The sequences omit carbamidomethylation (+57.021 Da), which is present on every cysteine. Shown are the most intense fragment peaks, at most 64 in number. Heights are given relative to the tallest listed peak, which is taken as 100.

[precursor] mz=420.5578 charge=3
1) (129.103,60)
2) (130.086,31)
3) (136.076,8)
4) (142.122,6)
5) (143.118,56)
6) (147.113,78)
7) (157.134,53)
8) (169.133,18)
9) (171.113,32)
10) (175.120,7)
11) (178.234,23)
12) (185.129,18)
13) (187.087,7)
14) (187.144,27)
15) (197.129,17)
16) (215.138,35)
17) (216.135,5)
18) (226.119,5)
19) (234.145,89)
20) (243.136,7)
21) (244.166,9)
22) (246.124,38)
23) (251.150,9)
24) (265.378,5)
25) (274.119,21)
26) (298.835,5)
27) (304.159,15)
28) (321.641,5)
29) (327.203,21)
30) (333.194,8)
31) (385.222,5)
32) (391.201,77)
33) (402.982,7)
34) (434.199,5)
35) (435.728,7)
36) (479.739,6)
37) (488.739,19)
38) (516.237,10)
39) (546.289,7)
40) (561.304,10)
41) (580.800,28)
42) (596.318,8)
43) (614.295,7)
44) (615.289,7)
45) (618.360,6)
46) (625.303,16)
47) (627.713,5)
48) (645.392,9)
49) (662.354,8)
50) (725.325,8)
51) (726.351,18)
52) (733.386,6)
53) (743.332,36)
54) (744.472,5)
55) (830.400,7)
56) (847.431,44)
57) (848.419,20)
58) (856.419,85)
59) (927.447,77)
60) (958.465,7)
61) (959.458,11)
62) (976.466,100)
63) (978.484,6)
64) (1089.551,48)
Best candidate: VALENDRIDSK [0.99]
Modified residues: none; Formula: C52H90N16O20; Error: -0.1 ppm; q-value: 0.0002; Order taken from the database: R7-D9
Peaks accounted for:
1) (129.103,60) y1-H2O
2) (130.086,31) y1-NH3
3) (136.076,8) ?
4) (142.122,6) ?
5) (143.118,56) a2
6) (147.113,78) y1
7) (157.134,53) int. AL-CO
8) (169.133,18) ?
9) (171.113,32) b2
10) (175.120,7) ?
11) (178.234,23) ?
12) (185.129,18) int. AL
13) (187.087,7) ?
14) (187.144,27) ?
15) (197.129,17) ?
16) (215.138,35) int. LE-CO
17) (216.135,5) y2-H2O
18) (226.119,5) ?
19) (234.145,89) y2
20) (243.136,7) int. LE
21) (244.166,9) ?
22) (246.124,38) ?
23) (251.150,9) ?
24) (265.378,5) ?
25) (274.119,21) ?
26) (298.835,5) ?
27) (304.159,15) ?
28) (321.641,5) ?
29) (327.203,21) ?
30) (333.194,8) ?
31) (385.222,5) int. DRI
32) (391.201,77) b7-NH3^2+
33) (402.982,7) ?
34) (434.199,5) ?
35) (435.728,7) ?
36) (479.739,6) ?
37) (488.739,19) y8^2+
38) (516.237,10) ?
39) (546.289,7) ?
40) (561.304,10) ?
41) (580.800,28) y10^2+
42) (596.318,8) ?
43) (614.295,7) ?
44) (615.289,7) ?
45) (618.360,6) y5
46) (625.303,16) ?
47) (627.713,5) ?
48) (645.392,9) ?
49) (662.354,8) ?
50) (725.325,8) ?
51) (726.351,18) ?
52) (733.386,6) y6
53) (743.332,36) ?
54) (744.472,5) ?
55) (830.400,7) y7-NH3
56) (847.431,44) y7
57) (848.419,20) ?
58) (856.419,85) ?
59) (927.447,77) ?
60) (958.465,7) y8-H2O
61) (959.458,11) ?
62) (976.466,100) y8
63) (978.484,6) ?
64) (1089.551,48) y9

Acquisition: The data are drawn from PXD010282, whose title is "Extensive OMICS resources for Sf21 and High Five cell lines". Organisms in this study: Spodoptera frugiperda and Trichoplusia ni. Protease: trypsin. Processing: isotope clusters collapsed and converted to charge 1; other peaks left as measured.